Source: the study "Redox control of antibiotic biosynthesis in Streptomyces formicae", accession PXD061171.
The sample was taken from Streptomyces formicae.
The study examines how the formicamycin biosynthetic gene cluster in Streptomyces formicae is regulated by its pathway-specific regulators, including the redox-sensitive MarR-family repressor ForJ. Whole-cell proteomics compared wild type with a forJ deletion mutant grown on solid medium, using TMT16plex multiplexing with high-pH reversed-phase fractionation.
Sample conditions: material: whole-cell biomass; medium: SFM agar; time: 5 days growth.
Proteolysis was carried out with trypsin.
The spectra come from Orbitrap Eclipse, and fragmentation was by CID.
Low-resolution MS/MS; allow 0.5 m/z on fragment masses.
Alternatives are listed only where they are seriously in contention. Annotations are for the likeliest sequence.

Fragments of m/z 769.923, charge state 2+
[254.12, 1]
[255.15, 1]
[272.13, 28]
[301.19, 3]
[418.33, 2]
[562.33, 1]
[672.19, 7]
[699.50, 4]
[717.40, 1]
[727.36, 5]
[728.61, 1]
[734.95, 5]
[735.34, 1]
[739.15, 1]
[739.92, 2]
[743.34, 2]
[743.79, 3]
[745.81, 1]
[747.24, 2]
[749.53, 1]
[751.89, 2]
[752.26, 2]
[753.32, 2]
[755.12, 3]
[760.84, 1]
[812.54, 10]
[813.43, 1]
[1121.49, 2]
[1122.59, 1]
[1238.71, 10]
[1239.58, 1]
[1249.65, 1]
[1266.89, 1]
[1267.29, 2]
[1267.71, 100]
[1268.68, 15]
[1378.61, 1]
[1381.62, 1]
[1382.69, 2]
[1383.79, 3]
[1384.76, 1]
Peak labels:
y2 272.13
b1 418.33
b4 699.50
y6 727.36
b5 812.54
b5 iso1 813.43
y10 1121.49
y10 iso1 1122.59
b9-18 1249.65
b9 1267.71
b9 iso1 1268.68
Call: (+304.21)-LGSHLPWGDPR, probability 0.99
Mods: a TMTpro tag on the N-terminus
Elemental formula: C64[13C]7H108N18[15N]2O18
Theoretical neutral mass: 1537.8326 Da
Bond coverage: 4 of 10
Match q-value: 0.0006
Neutral mass: 1537.831 Da
Order taken from the database: G2-H4, P6-D9, P10-R11